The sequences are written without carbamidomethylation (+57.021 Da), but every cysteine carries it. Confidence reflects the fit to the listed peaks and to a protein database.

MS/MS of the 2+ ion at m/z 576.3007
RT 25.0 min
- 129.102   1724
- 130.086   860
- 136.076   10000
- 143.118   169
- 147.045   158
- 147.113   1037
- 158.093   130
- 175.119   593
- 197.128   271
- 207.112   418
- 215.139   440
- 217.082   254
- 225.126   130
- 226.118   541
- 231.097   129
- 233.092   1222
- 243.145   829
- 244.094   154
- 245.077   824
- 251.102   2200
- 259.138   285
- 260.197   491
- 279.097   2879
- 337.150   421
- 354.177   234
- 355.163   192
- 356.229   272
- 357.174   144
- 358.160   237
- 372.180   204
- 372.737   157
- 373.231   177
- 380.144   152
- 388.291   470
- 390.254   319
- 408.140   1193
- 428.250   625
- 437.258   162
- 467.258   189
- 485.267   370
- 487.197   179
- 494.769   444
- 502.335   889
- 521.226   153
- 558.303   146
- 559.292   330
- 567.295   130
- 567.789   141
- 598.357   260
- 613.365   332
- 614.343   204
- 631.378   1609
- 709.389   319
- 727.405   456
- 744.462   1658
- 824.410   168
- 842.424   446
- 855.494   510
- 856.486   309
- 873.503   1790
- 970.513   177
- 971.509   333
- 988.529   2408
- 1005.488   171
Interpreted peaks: {"147.11": "y1 +K", "260.20": "y2 +L", "388.29": "y3 +K", "502.34": "y4 +N", "631.38": "y5 +E", "744.46": "y6 +L", "372.74": "y6++", "873.50": "y7 +E", "437.26": "y7++", "988.53": "y8 +D", "494.77": "y8++", "279.10": "b2 +YD", "408.14": "b3 +E", "521.23": "b4 +L", "1005.49": "b8", "129.10": "y1-H2O", "130.09": "y1-NH3", "613.37": "y5-H2O", "855.49": "y7-H2O", "856.49": "y7-NH3", "428.25": "y7-H2O++", "970.51": "y8-H2O", "971.51": "y8-NH3", "251.10": "a2", "380.14": "a3", "567.30": "precursor-H2O++", "567.79": "precursor-NH3++", "217.08": "DE-CO internal", "243.15": "NK internal", "244.09": "EN internal", "245.08": "DE internal", "356.23": "NKL internal", "358.16": "DEL internal", "136.08": "imm Y"}
Best candidate: YDELENKLK
P(correct): 99%
Chemical formula: C51H82N12O18 | Mass error: -0.1 ppm | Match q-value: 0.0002 | Neutral mass: 1150.587 Da | Order taken from the database: none

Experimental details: The sample: organism: Metallosphaera javensis and Candidatus Micrarchaeota ARM-1; material: whole cells; treatment: co-culture with symbiont ARM-1. The digesting enzyme was trypsin. Instrument: Orbitrap Exploris 480, HCD.